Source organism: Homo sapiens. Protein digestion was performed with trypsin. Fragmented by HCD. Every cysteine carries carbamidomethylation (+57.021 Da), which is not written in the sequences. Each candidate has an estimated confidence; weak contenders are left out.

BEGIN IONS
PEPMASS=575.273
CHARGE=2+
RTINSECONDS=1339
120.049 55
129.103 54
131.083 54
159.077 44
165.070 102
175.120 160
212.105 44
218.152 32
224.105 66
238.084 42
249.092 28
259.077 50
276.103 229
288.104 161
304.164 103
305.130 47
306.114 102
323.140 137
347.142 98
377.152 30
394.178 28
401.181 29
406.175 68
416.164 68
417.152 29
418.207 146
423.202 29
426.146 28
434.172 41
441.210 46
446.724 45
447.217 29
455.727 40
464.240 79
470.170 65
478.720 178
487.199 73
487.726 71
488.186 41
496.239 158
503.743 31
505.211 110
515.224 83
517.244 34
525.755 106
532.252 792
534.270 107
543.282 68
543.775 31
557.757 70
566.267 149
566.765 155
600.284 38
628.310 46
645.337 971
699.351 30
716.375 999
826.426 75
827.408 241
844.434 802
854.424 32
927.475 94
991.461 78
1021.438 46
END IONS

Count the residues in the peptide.
10 amino acid residues.

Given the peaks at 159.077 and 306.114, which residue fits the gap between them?
The gap equals 147.037 and corresponds to methionine (M) with oxidation, which has a residue mass of 147.035.

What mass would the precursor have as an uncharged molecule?
Taking the proton mass 1.00728 off the m/z and then multiplying by 2 gives 1148.531 Da.

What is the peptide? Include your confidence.
* GTM(ox)QAINNER (very high, 99%)

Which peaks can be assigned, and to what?
y1 175.120
y2 304.164
y3 418.207
y4 532.252
y5 645.337
y6 716.375
y7 844.434
y8 991.461
y8^2 496.239
b2 159.077
b3 306.114
b4 434.172
b5 505.211
y3-17 401.181
y4-17 515.224
y5-17 628.310
y6-17 699.351
y7-18 826.426
y7-17 827.408
y8-64 927.475
y8-64^2 464.240
y8-17^2 487.726
b3-18 288.104
b4-18 416.164
b5-64 441.210
b5-18 487.199
b5-17 488.186
b6-18 600.284
a2 131.083
precursor-18^2 566.267
precursor-17^2 566.765
int. TM(ox) 249.092
int. M(ox)Q 276.103
int. M(ox)QA 347.142
int. TM(ox)Q 377.152

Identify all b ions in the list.
b2, b3, b4 and b5.

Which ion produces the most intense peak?
You are looking at y6 at m/z 716.375, which corresponds to the last 6 residues (AINNER), charge 1+.